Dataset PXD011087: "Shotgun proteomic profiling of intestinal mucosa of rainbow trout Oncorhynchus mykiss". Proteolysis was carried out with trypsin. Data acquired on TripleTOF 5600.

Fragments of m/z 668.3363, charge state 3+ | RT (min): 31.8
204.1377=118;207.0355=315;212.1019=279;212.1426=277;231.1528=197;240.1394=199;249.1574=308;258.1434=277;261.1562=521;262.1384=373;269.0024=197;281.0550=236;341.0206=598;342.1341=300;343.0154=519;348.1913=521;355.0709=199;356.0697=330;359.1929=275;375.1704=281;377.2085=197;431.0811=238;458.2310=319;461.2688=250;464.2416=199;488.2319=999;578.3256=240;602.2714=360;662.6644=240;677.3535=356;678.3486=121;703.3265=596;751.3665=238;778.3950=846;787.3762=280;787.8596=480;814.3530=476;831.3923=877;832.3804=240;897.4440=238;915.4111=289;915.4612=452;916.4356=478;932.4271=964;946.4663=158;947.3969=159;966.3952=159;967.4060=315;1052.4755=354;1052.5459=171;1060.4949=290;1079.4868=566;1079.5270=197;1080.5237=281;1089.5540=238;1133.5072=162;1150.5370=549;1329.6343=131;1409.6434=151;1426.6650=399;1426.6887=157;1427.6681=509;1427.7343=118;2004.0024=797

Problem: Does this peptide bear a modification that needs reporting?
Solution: No modification to report.

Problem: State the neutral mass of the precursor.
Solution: 2001.987 Da [(m/z − 1.00728) × 3].

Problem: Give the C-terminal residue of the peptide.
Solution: Lysine, symbol K.

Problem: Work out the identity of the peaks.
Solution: 204.14 = y2 | 261.16 = y3 | 348.19 = y4 | 461.27 = y5 | 677.35 = y7 | 778.40 = y8 | 915.46 = y9 | 458.23 = y9^2 | 1329.63 = y12 | 1426.67 = y13 | 787.38 = y14^2 | 897.44 = y9-H2O | 1409.64 = y13-NH3 | 662.66 = parent-NH3^3 | 258.14 = int. ISG | 375.17 = int. PNY | 1427.67 = y13+i

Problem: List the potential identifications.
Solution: LSTKFPNYHHTSEISGGK
Match confidence: 99%

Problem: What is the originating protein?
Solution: Fatty acid binding protein 6, ileal (gastrotropin) (A0A8C7QGC9), residues 129 to 146 (shared; other genes: 2).

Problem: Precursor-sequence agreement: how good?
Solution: Computed m/z 668.3376, giving -1.9 ppm error.

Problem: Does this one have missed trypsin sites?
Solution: 1 altogether: after K4.

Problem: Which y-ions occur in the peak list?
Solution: y2, y3, y4, y5, y7, y8, y9, y12, y13 and y14.